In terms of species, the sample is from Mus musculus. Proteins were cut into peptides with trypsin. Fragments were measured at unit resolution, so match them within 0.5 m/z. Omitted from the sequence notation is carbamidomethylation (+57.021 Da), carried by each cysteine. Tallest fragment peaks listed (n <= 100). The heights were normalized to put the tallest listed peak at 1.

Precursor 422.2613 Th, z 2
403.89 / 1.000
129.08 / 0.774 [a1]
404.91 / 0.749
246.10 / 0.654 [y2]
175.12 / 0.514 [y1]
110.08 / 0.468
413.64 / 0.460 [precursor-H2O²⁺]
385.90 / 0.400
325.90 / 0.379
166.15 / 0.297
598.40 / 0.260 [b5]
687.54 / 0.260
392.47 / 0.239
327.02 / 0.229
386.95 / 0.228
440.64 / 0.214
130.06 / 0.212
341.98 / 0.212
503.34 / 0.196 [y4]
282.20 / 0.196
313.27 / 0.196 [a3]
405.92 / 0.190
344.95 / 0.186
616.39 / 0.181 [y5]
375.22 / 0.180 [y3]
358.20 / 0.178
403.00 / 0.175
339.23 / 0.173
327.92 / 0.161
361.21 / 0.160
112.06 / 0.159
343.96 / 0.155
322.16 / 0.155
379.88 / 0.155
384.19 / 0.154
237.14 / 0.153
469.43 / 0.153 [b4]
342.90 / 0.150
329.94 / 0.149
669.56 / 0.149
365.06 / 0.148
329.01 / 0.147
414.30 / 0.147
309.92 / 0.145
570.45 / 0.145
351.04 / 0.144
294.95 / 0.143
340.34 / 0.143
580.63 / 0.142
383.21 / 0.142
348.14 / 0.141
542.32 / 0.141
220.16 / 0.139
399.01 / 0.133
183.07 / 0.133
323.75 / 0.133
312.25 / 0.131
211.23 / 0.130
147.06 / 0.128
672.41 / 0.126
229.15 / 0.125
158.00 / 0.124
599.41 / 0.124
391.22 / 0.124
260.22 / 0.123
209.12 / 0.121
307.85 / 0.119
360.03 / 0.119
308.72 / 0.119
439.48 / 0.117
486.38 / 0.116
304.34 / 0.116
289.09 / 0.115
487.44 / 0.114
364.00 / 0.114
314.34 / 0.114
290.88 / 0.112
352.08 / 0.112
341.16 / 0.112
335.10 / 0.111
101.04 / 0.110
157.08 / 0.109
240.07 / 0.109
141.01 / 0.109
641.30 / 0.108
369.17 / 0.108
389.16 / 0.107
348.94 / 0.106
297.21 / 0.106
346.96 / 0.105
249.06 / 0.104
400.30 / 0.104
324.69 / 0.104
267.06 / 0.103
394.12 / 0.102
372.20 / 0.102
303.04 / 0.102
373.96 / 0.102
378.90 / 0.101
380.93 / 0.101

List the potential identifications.
RALKEAR (confidence 0.98)

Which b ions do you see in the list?
b4 and b5.

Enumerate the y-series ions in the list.
y1, y2, y3, y4 and y5.

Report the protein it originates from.
NADH dehydrogenase [ubiquinone] 1 beta subcomplex subunit 7 (Ndufb7, Q9CR61), residues 115 to 121.

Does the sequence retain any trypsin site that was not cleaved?
Uncut after R1 and K4; total 2.